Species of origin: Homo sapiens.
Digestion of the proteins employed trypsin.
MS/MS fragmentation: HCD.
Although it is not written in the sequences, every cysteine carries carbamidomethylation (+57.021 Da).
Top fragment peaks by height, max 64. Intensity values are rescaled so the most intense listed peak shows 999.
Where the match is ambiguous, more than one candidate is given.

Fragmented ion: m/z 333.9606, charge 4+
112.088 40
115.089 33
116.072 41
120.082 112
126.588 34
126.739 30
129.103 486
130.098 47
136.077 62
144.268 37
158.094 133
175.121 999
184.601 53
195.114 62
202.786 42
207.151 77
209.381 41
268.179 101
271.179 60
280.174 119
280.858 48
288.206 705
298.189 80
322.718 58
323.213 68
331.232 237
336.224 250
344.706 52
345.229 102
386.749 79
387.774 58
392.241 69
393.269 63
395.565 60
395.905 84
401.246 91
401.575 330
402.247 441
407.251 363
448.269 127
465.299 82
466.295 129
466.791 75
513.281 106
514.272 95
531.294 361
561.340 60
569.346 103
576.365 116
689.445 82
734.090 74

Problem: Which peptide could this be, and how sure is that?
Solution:
1. LKRYKIENIR (secure, 99%)

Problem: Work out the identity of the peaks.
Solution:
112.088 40 imm. R-NH3
115.089 33 ?
116.072 41 ?
120.082 112 ?
126.588 34 ?
126.739 30 ?
129.103 486 ?
130.098 47 ?
136.077 62 imm. Y
144.268 37 ?
158.094 133 y1-NH3
175.121 999 y1
184.601 53 ?
195.114 62 ?
202.786 42 ?
207.151 77 ?
209.381 41 ?
268.179 101 b6³⁺
271.179 60 y2-NH3
280.174 119 ?
280.858 48 ?
288.206 705 y2
298.189 80 ?
322.718 58 ?
323.213 68 ?
331.232 237 ?
336.224 250 b5-H2O²⁺
344.706 52 ?
345.229 102 b5²⁺
386.749 79 ?
387.774 58 ?
392.241 69 ?
393.269 63 ?
395.565 60 ?
395.905 84 ?
401.246 91 ?
401.575 330 ?
402.247 441 y3
407.251 363 y9³⁺
448.269 127 internal KRY
465.299 82 ?
466.295 129 b7²⁺
466.791 75 ?
513.281 106 y4-H2O
514.272 95 y4-NH3
531.294 361 y4
561.340 60 ?
569.346 103 ?
576.365 116 internal KRYK
689.445 82 b5
734.090 74 ?

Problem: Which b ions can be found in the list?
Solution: b5, b6 and b7.

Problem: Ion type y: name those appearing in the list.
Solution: y1, y2, y3, y4 and y9.